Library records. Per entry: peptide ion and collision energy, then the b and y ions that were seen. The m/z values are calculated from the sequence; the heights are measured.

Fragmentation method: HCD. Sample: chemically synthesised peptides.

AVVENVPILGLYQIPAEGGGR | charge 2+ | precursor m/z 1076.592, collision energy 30
171.113 [10] b2 / 270.181 [11] b3
346.183 [12] y4 / 399.224 [9] b4
475.226 [3] y5 / 513.267 [31] b5
612.335 [34] b6 / 643.316 [67] y7
709.388 [3] b7 / 756.400 [11] y8
770.928 [9] y15^2+ / 884.458 [10] y9
935.556 [2] b9 / 1047.522 [17] y10
1160.606 [4] y11 / 1217.627 [29] y12
1330.711 [12] y13 / 1443.795 [3] y14
1540.848 [100] y15 / 1639.917 [6] y16
1753.960 [3] y17

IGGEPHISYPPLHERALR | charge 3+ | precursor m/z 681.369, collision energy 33
171.113 [8] b2 / 175.119 [21] y1
228.134 [14] b3 / 258.174 [3] y4^2+
288.203 [1] y2 / 357.177 [5] b4
359.240 [3] y3 / 391.225 [2] y6^2+
496.293 [5] y8^2+ / 515.341 [5] y4
544.820 [49] y9^2+ / 591.289 [13] b6
626.352 [18] y10^2+ / 669.867 [100] y11^2+
704.373 [7] b7 / 726.410 [93] y12^2+
781.443 [3] y6 / 791.405 [2] b8
794.939 [22] y13^2+ / 843.465 [42] y14^2+
936.497 [5] y16^2+ / 954.468 [2] b9
965.008 [13] y17^2+ / 991.580 [4] y8
1088.632 [6] y9 / 1338.728 [3] y11

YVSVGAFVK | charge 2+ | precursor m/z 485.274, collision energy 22
147.113 [1] y1 / 246.181 [1] y2
261.158 [1] y5^2+ / 263.139 [35] b2
350.171 [3] b3 / 354.208 [1] y7^2+
393.250 [1] y3 / 403.742 [1] y8^2+
449.239 [1] b4 / 464.287 [1] y4
506.261 [1] b5 / 521.308 [9] y5
620.377 [6] y6 / 707.409 [100] y7
724.366 [1] b7 / 806.477 [5] y8
823.435 [1] b8

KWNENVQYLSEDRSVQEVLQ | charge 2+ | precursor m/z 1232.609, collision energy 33
147.076 [51] y1 / 260.160 [49] y2
315.182 [26] b2 / 359.229 [5] y3
429.224 [27] b3 / 488.271 [6] y4
558.267 [36] b4 / 616.330 [12] y5
672.310 [18] b5 / 771.378 [52] b6
899.437 [33] b7 / 924.947 [13] b15^2+
958.532 [49] y8 / 988.977 [25] b16^2+
1053.498 [88] b17^2+ / 1062.500 [21] b8
1073.559 [30] y9 / 1103.032 [100] b18^2+
1159.574 [68] b19^2+ / 1175.584 [16] b9
1202.601 [12] y10 / 1289.633 [53] y11
1402.717 [30] y12 / 1565.781 [13] y13
1693.839 [7] y14

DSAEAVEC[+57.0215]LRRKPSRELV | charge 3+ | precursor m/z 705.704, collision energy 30
118.086 [11] y1 / 203.066 [99] b2
274.103 [42] b3 / 403.146 [61] b4
474.183 [43] b5 / 492.801 [36] y8^2+
644.309 [75] b11^2+ / 707.409 [77] y11^2+
708.357 [36] b12^2+ / 771.930 [47] y12^2+
821.464 [91] y13^2+ / 828.494 [42] y7
856.983 [100] y14^2+ / 921.504 [66] y15^2+
957.023 [59] y16^2+

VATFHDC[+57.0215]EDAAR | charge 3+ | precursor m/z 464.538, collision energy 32
171.113 [16] b2 / 175.119 [13] y1
246.156 [3] y2 / 272.160 [1] b3
317.193 [27] y3 / 432.220 [12] y4
487.193 [100] y8^2+ / 560.727 [23] y9^2+
611.251 [26] y10^2+ / 646.770 [39] y11^2+
721.293 [26] y6 / 836.320 [61] y7
973.379 [25] y8 / 1120.448 [4] y9

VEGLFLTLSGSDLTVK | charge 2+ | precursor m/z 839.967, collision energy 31
147.113 [7] y1 / 229.118 [32] b2
246.181 [8] y2 / 286.140 [82] b3
347.229 [14] y3 / 399.224 [18] b4
460.313 [18] y4 / 546.292 [9] b5
575.340 [6] y5 / 659.376 [4] b6
662.372 [7] y6 / 697.401 [1] y13^2+
719.393 [40] y7 / 760.424 [3] b7
806.425 [73] y8 / 873.508 [2] b8
919.509 [51] y9 / 960.540 [1] b9
1020.557 [100] y10 / 1133.641 [63] y11
1219.620 [1] b12 / 1280.710 [58] y12
1393.794 [3] y13 / 1450.815 [12] y14
1579.858 [1] y15

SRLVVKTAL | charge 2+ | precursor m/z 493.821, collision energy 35
132.102 [15] y1 / 203.139 [23] y2
244.140 [7] b2 / 304.187 [5] y3
342.232 [1] b6^2+ / 357.224 [5] b3
392.756 [44] b7^2+ / 428.274 [35] b8^2+
432.282 [8] y4 / 456.293 [27] b4
531.350 [2] y5 / 555.361 [64] b5
630.419 [1] y6 / 683.456 [100] b6
743.503 [1] y7 / 784.504 [8] b7
855.541 [3] b8

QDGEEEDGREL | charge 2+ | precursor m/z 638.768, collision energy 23
132.102 [9] y1 / 244.093 [36] b2
261.145 [6] y2 / 301.114 [3] b3
417.246 [10] y3 / 424.193 [4] y7^2+
430.157 [15] b4 / 474.267 [48] y4
517.225 [4] y9^2+ / 559.199 [5] b5
573.221 [10] b10^2+ / 589.294 [100] y5
688.242 [4] b6 / 718.337 [86] y6
803.269 [5] b7 / 847.379 [75] y7
976.422 [8] y8 / 1033.443 [54] y9
1148.470 [20] y10

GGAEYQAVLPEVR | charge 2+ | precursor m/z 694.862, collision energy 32
175.119 [43] y1 / 186.087 [32] b3
274.187 [33] y2 / 315.130 [29] b4
478.193 [14] b5 / 500.283 [92] y4
613.367 [67] y5 / 677.289 [14] b7
712.435 [70] y6 / 776.357 [8] b8
783.472 [100] y7 / 911.531 [76] y8
1074.594 [45] y9